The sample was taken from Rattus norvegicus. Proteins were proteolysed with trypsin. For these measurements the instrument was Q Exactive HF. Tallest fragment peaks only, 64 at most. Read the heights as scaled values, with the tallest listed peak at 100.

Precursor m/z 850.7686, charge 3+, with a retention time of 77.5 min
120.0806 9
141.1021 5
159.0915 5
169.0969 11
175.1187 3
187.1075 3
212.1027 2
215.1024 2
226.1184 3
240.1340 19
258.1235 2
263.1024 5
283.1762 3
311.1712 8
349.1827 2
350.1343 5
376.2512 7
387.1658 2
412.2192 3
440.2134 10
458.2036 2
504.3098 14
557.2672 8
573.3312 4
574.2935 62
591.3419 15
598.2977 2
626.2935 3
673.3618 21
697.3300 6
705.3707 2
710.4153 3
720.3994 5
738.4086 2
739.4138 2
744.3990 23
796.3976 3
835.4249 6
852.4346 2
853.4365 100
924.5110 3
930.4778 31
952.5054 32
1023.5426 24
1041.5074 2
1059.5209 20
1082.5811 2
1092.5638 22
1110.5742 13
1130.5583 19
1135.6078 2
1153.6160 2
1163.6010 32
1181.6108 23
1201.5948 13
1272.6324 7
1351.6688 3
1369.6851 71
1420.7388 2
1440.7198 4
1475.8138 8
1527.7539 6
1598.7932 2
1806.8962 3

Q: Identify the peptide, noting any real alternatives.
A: (tmtpro)-AQSFDVASAPAAAEWAVPQSSR
Confidence: secure

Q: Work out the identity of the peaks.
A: 175.1187 y1; 349.1827 y3; 574.2935 y5; 673.3618 y6; 744.3990 y7; 930.4778 y8; 1059.5209 y9; 1130.5583 y10; 1201.5948 y11; 1272.6324 y12; 1369.6851 y13; 1440.7198 y14; 1527.7539 y15; 1598.7932 y16; 376.2512 b1; 504.3098 b2; 591.3419 b3; 738.4086 b4; 853.4365 b5; 952.5054 b6; 1023.5426 b7; 1110.5742 b8; 1181.6108 b9; 1420.7388 b12; 1806.8962 b15; 557.2672 y5-NH3; 1041.5074 y9-H2O; 1351.6688 y13-H2O; 573.3312 b3-H2O; 720.3994 b4-H2O; 835.4249 b5-H2O; 1092.5638 b8-H2O; 1163.6010 b9-H2O; 710.4153 a4; 924.5110 a6; 1082.5811 a8; 1153.6160 a9; 141.1021 int AP-CO; 169.0969 int AP; 187.1075 int DV-CO; 215.1024 int DV; 226.1184 int PQ; 240.1340 int APA; 258.1235 int WA; 263.1024 int FD; 311.1712 int APAA; 350.1343 int SFD; 387.1658 int AEW; 412.2192 int VPQS; 440.2134 int PAAAE; 458.2036 int AAEW; 626.2935 int PAAAEW; 120.0806 imm(F); 159.0915 imm(W)

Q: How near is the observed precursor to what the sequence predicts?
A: Since the calculated m/z is 850.7684, the error works out to +0.2 ppm.

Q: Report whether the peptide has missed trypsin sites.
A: No, none.

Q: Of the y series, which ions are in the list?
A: y1, y3, y5, y6, y7, y8, y9, y10, y11, y12, y13, y14, y15 and y16.